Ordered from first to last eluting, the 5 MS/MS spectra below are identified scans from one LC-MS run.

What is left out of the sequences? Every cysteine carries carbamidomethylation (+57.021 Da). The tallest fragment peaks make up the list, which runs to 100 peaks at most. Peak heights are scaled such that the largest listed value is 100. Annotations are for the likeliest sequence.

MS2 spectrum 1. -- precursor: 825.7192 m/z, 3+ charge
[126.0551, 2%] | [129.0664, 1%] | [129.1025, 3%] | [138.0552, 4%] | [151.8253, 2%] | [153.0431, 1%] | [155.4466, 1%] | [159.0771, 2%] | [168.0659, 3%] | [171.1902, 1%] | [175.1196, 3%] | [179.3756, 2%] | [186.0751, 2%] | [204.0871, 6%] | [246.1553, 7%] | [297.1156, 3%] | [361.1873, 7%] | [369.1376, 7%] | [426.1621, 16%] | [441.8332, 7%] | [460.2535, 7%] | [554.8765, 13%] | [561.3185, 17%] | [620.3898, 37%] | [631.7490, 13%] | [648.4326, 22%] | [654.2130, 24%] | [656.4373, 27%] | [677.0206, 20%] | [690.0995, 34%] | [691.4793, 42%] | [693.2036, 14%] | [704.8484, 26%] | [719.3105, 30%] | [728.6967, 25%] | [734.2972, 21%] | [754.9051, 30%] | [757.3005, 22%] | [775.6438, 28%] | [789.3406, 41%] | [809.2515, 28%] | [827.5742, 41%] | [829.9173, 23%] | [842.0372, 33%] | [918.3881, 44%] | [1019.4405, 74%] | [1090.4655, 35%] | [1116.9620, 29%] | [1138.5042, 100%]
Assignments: 175.1196 is y1, 361.1873 is y3, 789.3406 is y7, 918.3881 is y8, 1019.4405 is y9, 1090.4655 is y10
Top hit: KRPSVTEADADGASATEANQDGER
Reliability: good
Modified residues: none
Precursor mass error: +3.6 ppm
Bond coverage: 6 of 23
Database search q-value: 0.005

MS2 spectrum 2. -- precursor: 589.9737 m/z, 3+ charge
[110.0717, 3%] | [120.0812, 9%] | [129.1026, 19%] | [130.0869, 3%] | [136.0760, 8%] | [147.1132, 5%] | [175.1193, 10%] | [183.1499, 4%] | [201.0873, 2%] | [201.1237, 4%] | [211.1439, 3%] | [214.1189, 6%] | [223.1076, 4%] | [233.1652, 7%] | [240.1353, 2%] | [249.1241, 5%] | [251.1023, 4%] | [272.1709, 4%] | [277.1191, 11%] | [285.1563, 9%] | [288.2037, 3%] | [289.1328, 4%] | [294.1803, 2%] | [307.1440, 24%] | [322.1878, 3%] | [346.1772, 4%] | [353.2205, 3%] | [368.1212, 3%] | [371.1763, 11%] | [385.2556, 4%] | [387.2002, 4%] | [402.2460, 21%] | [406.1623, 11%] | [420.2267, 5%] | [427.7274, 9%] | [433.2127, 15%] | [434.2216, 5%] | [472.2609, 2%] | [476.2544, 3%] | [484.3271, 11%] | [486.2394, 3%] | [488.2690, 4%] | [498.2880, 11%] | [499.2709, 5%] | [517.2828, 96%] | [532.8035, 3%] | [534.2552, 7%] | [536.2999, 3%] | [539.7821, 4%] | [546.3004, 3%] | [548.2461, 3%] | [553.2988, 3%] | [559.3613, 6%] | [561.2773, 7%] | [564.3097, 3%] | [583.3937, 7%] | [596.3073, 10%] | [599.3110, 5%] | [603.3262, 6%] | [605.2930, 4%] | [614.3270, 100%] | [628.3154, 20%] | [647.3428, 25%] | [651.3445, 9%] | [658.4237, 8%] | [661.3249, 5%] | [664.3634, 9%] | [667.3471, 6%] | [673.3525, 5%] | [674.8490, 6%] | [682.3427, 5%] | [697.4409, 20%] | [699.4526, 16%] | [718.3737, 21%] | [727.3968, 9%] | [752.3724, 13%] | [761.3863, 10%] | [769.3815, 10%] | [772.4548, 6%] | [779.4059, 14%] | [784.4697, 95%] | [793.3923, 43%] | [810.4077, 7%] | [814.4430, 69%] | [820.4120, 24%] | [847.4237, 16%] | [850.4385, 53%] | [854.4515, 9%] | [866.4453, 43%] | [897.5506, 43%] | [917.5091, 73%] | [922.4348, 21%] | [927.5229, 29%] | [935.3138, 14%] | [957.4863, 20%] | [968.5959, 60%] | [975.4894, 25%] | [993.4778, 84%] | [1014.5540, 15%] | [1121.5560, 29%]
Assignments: 147.1132 is y1, 307.1440 is y2, 420.2267 is y3, 517.2828 is y4, 793.3923 is y6, 922.4348 is y7, 993.4778 is y8, 1121.5560 is y9, 561.2773 is y9²⁺, 682.3427 is y11²⁺, 820.4120 is y13²⁺, 534.2552 is b4, 647.3428 is b5, 488.2690 is b8²⁺, 674.8490 is b11²⁺, 129.1026 is y1-H2O, 130.0869 is y1-NH3, 289.1328 is y2-H2O, 499.2709 is y4-H2O, 628.3154 is y5-H2O, 673.3525 is y11-H2O²⁺, 387.2002 is b3-H2O, 957.4863 is b8-H2O, 371.1763 is internal PLC, 406.1623 is internal FEE, 476.2544 is internal KAEF, 120.0812 is imm. F
Top hit: KFEELKAEFEPLCK
Reliability: firm
Modified residues: only the fixed ones
Precursor mass error: +4.5 ppm
Bond coverage: 11 of 13
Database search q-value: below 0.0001

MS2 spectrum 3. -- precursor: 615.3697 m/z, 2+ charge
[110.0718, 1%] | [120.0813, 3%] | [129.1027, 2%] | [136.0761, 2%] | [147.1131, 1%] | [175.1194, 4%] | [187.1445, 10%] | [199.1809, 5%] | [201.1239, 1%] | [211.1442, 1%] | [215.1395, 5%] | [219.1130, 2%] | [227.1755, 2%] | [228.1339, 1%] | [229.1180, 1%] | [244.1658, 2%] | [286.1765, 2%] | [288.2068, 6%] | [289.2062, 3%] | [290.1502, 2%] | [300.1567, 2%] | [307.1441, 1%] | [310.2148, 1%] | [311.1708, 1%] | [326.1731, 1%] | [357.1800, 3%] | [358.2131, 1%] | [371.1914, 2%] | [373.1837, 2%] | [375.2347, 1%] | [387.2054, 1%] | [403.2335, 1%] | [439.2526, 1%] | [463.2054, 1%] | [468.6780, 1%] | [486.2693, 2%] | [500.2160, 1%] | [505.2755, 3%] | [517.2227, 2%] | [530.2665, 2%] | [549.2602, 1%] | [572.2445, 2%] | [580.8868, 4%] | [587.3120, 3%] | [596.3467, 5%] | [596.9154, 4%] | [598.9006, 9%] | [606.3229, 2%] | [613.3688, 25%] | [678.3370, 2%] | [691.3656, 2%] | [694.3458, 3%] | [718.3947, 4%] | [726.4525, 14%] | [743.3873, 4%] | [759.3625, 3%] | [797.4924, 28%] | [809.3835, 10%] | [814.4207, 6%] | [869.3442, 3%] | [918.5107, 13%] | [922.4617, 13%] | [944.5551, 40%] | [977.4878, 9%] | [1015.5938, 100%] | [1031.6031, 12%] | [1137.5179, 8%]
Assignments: 175.1194 is y1, 403.2335 is y3, 613.3688 is y5, 726.4525 is y6, 797.4924 is y7, 944.5551 is y8, 1015.5938 is y9, 215.1395 is b2, 286.1765 is b3, 596.3467 is y5-NH3, 486.2693 is b5-H2O, 187.1445 is a2, 201.1239 is internal VE-CO, 211.1442 is internal LP, 219.1130 is internal AF, 229.1180 is internal VE, 290.1502 is internal AFA, 310.2148 is internal PLV, 439.2526 is internal PLVE, 120.0813 is imm. F
Top hit: TIAFALPLVER
Reliability: firm
Modified residues: none
Precursor mass error: +5.6 ppm
Bond coverage: 7 of 10
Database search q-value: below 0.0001
Another precursor seems to contribute: LILADALCYAHTFNPK (3+, m/z 616.32): 147.1131 is y1, 227.1755 is b2, 244.1658 is y2, 505.2755 is y4, 606.3229 is y5, 743.3873 is y6, 814.4207 is y7, 977.4878 is y8, 1137.5179 is y9

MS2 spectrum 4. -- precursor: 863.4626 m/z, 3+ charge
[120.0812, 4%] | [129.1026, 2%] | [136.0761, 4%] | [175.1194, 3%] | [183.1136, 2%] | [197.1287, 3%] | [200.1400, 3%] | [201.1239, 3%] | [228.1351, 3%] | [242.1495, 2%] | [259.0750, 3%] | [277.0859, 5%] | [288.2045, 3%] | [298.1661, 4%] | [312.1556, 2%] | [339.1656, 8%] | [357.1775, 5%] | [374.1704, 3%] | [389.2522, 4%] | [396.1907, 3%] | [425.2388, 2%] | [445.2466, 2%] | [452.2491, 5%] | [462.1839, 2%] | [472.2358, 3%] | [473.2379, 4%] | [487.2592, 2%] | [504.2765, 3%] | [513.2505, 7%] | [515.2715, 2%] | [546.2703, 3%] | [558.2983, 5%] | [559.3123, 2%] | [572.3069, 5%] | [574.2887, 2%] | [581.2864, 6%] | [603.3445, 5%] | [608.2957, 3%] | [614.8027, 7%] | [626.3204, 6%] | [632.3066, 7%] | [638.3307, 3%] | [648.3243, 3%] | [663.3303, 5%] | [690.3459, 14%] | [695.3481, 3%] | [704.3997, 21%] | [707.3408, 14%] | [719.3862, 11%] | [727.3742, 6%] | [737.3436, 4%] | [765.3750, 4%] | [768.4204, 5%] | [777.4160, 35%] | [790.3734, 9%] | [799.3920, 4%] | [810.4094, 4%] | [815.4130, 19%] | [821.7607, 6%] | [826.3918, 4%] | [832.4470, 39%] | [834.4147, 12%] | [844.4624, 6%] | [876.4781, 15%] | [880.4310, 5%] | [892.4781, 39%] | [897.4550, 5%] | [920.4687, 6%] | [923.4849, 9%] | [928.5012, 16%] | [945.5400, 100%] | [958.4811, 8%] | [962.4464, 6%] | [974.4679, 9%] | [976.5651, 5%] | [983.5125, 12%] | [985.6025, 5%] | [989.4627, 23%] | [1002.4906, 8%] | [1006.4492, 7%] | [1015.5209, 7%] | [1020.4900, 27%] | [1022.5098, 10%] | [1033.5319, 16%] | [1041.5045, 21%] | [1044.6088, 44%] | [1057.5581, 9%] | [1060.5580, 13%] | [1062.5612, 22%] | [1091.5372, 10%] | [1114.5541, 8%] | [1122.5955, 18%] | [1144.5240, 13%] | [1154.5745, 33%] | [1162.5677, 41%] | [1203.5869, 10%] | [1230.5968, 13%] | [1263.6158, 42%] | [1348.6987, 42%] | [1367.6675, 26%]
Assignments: 175.1194 is y1, 288.2045 is y2, 389.2522 is y3, 504.2765 is y4, 603.3445 is y5, 704.3997 is y6, 832.4470 is y7, 945.5400 is y8, 1044.6088 is y9, 228.1351 is b2, 357.1775 is b3, 1060.5580 is b9, 487.2592 is y4-NH3, 339.1656 is b3-H2O, 452.2491 is b4-H2O, 815.4130 is b7-H2O, 472.2358 is b8-H2O²⁺, 1114.5541 is b10-NH3, 614.8027 is b11-H2O²⁺, 707.3408 is b13-H2O²⁺, 200.1400 is a2
Top hit: QVEIEPHQVADANLVIQTVDTLR
Reliability: firm
Modified residues: none
Precursor mass error: +2.1 ppm
Bond coverage: 12 of 22
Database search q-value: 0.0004

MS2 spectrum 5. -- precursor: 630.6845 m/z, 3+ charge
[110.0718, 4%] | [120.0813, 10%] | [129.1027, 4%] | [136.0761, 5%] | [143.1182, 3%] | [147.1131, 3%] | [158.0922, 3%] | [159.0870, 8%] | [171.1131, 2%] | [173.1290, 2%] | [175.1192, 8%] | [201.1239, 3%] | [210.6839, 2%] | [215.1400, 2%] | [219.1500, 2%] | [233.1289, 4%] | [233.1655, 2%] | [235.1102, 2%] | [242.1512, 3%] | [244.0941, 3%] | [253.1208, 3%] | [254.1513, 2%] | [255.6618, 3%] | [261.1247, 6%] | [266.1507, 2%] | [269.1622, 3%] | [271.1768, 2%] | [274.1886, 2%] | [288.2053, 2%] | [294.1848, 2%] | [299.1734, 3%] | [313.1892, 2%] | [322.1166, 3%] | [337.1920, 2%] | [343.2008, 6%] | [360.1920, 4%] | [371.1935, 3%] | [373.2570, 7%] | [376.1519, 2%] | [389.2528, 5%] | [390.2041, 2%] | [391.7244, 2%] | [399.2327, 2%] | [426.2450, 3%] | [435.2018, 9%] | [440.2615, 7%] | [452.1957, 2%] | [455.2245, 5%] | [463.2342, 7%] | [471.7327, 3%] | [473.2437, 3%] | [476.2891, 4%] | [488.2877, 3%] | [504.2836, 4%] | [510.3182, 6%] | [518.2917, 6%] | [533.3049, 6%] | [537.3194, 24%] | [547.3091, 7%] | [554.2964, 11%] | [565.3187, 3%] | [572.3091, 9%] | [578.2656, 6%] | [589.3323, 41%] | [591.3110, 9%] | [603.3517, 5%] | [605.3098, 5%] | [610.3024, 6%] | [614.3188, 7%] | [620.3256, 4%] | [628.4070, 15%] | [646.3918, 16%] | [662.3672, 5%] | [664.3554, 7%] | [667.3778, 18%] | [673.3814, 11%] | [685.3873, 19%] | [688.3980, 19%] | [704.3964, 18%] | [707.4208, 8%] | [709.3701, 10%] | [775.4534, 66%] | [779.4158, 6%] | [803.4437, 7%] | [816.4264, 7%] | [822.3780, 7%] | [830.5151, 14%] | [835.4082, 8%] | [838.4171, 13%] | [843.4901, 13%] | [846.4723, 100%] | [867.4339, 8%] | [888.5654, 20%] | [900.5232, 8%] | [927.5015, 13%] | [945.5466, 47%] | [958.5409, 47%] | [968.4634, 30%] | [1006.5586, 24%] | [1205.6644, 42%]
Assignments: 175.1192 is y1, 288.2053 is y2, 389.2528 is y3, 518.2917 is y4, 589.3323 is y5, 688.3980 is y6, 846.4723 is y8, 945.5466 is y9, 1205.6644 is y11, 473.2437 is b5, 572.3091 is b6, 685.3873 is b7, 158.0922 is y1-NH3, 271.1768 is y2-NH3, 455.2245 is b5-H2O, 554.2964 is b6-H2O, 667.3778 is b7-H2O, 927.5015 is b9-H2O, 360.1920 is internal PYV, 136.0761 is imm. Y
Top hit: QASSVVLPYVASVAETIR
Reliability: firm
Modified residues: none
Precursor mass error: +3.1 ppm
Bond coverage: 11 of 17
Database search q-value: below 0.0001

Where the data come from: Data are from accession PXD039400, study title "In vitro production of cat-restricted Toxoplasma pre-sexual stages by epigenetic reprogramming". The study's record names Homo sapiens and Toxoplasma gondii RH. The study tests whether the transcription factors AP2XII-1 and AP2XI-2 repress merozoite genes in Toxoplasma tachyzoites. Human fibroblasts were infected with an RH strain in which both factors carry auxin-inducible degrons. The cells were treated with indole-3-acetic acid for 24, 32 or 48 h or mock-treated, and whole-proteome changes were measured in three biological replicates per condition. The enzyme used for digestion was trypsin. Mass spectrometer used: Q Exactive HF.